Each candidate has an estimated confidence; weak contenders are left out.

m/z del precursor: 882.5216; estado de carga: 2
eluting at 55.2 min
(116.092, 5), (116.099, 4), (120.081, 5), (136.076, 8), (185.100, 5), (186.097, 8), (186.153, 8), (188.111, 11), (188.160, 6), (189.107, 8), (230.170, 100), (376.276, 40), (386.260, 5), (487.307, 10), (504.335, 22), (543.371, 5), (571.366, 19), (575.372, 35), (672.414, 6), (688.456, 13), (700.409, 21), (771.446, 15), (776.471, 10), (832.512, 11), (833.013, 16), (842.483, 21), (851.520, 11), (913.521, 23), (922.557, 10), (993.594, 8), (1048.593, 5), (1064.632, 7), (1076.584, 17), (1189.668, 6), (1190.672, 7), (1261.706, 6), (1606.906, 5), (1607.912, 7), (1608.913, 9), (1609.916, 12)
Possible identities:
1. (+229.16)-IK(+100.02)EAAAYIAQK(+229.16) (prob. 0.90)
Mods: a TMT 6/10/11-plex tag on the N-terminus, succinylation on K2 and a TMT 6/10/11-plex tag on K11; Molecular formula: C75[13C]8H136N16[15N]2O23; Theoretical neutral mass: 1763.0235 Da; Organism: Mus musculus; Order not shown by the fragments: I1-K2
Fragment matches: 136.076 -> Imm-Y | 230.170 -> whole tag | 376.276 -> y1 | 487.307 -> y2-NH3 | 504.335 -> y2 | 543.371 -> a2 | 571.366 -> b2 | 575.372 -> y3 | 672.414 -> a3 | 688.456 -> y4 | 700.409 -> b3 | 771.446 -> b4 | 842.483 -> b5 | 851.520 -> y5 | 913.521 -> b6 | 922.557 -> y6 | 993.594 -> y7 | 1048.593 -> a7 | 1064.632 -> y8 | 1076.584 -> b7 | 1189.668 -> b8 | 1190.672 -> b8 iso1

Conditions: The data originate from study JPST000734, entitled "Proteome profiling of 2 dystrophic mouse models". Taxon: Mus musculus. Sample details: strain: C57BL/6 background; material: tibialis anterior muscle; health: mixed: healthy and Duchenne muscular dystrophy models; time: 16 weeks of age; multiplexed genotypes: wild type, mdx, mdx52 (3 mice each); fraction: IEF fraction 52. Digested with trypsin. Acquisition: HCD on Q Exactive.